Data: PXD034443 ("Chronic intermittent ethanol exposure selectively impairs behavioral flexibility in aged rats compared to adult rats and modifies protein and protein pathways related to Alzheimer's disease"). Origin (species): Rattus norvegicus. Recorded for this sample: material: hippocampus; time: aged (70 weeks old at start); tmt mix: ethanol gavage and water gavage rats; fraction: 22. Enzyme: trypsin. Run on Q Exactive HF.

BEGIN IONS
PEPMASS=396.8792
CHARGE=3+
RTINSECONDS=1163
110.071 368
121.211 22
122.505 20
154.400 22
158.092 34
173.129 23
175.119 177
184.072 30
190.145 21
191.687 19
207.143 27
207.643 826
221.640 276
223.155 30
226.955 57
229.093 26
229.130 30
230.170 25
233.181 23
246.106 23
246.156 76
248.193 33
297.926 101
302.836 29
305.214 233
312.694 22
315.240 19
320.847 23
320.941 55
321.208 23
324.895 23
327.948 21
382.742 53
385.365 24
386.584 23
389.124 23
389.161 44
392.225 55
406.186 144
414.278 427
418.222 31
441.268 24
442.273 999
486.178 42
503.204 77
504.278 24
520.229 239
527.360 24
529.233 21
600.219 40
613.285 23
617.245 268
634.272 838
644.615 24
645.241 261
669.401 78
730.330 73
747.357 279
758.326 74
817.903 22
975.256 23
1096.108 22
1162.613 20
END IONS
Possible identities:
1. [TMTpro]-HINNC[Carbamidomethyl]AR (almost certain)
PTMs: a TMTpro tag on the N-terminus and carbamidomethylation on C5 | Error: +0.3 ppm | Cleavages seen: 6 of 6 | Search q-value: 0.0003 | Protein match: Protein IMPACT (Impact, Q5GFD9) | Protein's organism: Rattus norvegicus | Order taken from the database: none
Marked peaks: 175.119 is y1, 246.156 is y2, 406.186 is y3, 520.229 is y4, 634.272 is y5, 747.357 is y6, 442.273 is b1, 221.640 is b1++, 669.401 is b3, 392.225 is b4++, 158.092 is y1-NH3, 229.130 is y2-NH3, 389.161 is y3-NH3, 503.204 is y4-NH3, 617.245 is y5-NH3, 730.330 is y6-NH3, 414.278 is a1, 527.360 is a2, 229.093 is NN internal, 389.124 is NNC[Carbamidomethyl] internal, 110.071 is H immonium, 305.214 is whole tag